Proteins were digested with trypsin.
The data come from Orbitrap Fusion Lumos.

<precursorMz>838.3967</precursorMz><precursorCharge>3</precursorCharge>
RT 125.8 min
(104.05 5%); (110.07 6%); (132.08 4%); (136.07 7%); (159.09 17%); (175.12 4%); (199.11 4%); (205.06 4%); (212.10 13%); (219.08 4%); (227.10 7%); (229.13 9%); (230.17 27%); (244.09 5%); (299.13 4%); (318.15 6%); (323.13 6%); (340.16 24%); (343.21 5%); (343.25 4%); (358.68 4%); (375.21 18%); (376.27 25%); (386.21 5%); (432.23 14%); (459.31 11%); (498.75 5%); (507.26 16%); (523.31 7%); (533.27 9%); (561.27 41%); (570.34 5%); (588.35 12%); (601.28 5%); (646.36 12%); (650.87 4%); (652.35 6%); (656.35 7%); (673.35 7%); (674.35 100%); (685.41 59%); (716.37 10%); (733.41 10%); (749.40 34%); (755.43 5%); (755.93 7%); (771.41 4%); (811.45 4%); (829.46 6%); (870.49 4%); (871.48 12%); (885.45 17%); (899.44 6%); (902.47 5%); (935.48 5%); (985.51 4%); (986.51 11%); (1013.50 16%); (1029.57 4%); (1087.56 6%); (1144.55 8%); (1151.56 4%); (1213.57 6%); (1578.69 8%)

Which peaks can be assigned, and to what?
104.05 immonium M | 159.09 immonium W | 199.11 PE-CO internal | 212.10 PN internal | 219.08 MS internal | 227.10 PE internal | 230.17 intact tag | 340.16 PNQ internal | 343.21 y4-CH4SO^2 | 375.21 y4^2 | 376.27 y1 | 432.23 b2 | 459.31 y2-CH4SO | 523.31 y2 | 533.27 a3 | 561.27 b3 | 588.35 y3-CH4SO | 646.36 a4 | 652.35 y3 | 656.35 b4-H2O | 674.35 b4 | 685.41 y4-CH4SO | 749.40 y4 | 771.41 b5 | 871.48 y5-CH4SO | 885.45 b6 | 935.48 y5 | 985.51 a7 | 986.51 y6-CH4SO | 1013.50 b7 | 1087.56 y7-CH4SO | 1144.55 b8 | 1151.56 y7 | 1213.57 b9-H2O | 1578.69 b12

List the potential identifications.
[+229.1629]-SDELPNQMSMTDWPEM[+15.9949]K[+229.1629] (high, 99%)

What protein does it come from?
Alpha-methylacyl-CoA racemase (SLC45A2, A0ABI7Y157), residues 252 to 268.

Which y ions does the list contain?
y1, y2, y3, y4, y5 and y7.

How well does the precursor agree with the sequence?
The deviation from the calculated m/z of 838.3969 is -0.3 ppm.